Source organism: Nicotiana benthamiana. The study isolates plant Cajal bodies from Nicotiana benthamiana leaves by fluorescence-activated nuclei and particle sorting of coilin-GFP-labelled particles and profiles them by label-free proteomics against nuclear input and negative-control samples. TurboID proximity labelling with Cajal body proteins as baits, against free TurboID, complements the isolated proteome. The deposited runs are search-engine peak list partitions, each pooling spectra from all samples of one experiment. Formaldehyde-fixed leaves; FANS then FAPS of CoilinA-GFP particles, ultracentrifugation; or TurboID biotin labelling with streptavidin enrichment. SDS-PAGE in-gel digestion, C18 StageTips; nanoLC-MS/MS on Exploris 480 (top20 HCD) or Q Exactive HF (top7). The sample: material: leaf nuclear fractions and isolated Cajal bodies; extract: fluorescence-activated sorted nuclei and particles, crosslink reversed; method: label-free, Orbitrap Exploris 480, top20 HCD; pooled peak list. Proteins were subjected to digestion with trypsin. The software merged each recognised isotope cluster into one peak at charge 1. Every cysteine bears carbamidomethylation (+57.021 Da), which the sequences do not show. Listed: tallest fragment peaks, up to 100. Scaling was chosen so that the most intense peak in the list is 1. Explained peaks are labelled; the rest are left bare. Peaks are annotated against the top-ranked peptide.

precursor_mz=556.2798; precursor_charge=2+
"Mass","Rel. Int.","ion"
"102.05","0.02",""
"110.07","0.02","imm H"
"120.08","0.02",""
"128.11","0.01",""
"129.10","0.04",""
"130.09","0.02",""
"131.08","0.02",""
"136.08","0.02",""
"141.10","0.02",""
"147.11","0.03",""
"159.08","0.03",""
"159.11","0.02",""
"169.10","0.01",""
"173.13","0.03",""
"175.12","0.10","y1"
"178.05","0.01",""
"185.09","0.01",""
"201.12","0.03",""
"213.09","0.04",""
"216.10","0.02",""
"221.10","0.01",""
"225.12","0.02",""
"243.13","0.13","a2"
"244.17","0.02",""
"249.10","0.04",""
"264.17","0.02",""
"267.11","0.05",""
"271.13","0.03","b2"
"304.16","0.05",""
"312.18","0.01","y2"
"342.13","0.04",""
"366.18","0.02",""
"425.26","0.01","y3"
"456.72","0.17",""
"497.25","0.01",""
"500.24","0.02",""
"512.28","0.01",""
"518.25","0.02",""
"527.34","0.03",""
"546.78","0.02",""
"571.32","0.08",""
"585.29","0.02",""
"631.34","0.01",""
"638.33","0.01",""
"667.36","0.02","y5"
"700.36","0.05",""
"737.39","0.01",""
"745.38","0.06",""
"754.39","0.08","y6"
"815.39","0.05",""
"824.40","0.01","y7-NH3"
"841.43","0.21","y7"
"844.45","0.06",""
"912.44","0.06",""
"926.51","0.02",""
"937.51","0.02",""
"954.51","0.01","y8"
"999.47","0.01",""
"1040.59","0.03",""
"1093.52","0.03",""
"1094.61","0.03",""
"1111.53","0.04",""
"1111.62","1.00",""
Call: (+42.01)-DLSSNQLHR
Confidence: probable, 85%
Alternatives: nothing close
Modifications: acetylation on the N-terminus
Chemical formula: C45H74N16O17
Precursor error: +2.9 ppm
Matched intensity: 20%
Bond coverage: 7 of 8
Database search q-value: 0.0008
Stretches of unproven order: N5-Q6